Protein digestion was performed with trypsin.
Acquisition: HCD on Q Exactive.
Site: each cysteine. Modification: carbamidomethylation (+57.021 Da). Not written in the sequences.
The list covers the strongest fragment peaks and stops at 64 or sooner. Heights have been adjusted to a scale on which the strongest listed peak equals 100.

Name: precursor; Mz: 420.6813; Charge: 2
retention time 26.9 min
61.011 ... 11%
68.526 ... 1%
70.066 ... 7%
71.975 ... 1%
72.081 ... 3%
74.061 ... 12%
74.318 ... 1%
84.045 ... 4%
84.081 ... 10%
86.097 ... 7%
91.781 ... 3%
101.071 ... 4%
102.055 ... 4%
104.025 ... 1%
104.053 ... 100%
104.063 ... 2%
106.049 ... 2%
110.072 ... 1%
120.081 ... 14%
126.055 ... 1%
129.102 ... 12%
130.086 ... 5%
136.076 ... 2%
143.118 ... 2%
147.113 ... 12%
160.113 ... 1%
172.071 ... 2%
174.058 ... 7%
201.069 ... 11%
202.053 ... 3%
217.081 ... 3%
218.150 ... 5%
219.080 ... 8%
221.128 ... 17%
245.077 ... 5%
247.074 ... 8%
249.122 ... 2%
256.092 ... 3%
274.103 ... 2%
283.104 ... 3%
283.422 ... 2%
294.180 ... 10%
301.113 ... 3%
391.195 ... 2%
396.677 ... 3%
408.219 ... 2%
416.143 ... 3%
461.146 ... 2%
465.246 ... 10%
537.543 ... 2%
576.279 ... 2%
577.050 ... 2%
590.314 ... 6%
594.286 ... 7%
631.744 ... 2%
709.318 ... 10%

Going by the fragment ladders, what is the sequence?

The precursor has m/z 420.6813 and charge 2+, which gives a neutral mass of 839.348 Da.

y-ion series, C-terminus onward, starting at 19.018 (water plus a proton):
y1 147.113: +128.095 = K
y2 294.180: +147.067 = F
y3 408.219: +114.039 = N
y4 465.246: +57.027 = G
y5 594.286: +129.040 = E
y6 709.318: +115.032 = D
How far from the last y ion to MH+? 131.04 = M

So the match is MDEGNFK, and its mass works out to 839.348 Da.

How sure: confident
What each peak is: y1 = 147.113 | y2 = 294.180 | y3 = 408.219 | y4 = 465.246 | y5 = 594.286 | y6 = 709.318 | b2 = 247.074 | y1-H2O = 129.102 | y1-NH3 = 130.086 | y3-NH3 = 391.195 | y5-H2O = 576.279 | a2 = 219.080 | GN internal = 172.071 | DE-CO internal = 217.081 | DE internal = 245.077 | EGN-H2O internal = 283.104 | EGN internal = 301.113 | DEGN internal = 416.143 | Imm-E-H2O = 84.045 | Imm-K-NH3 = 84.081 | Imm-E = 102.055 | Imm-M = 104.053 | Imm-F = 120.081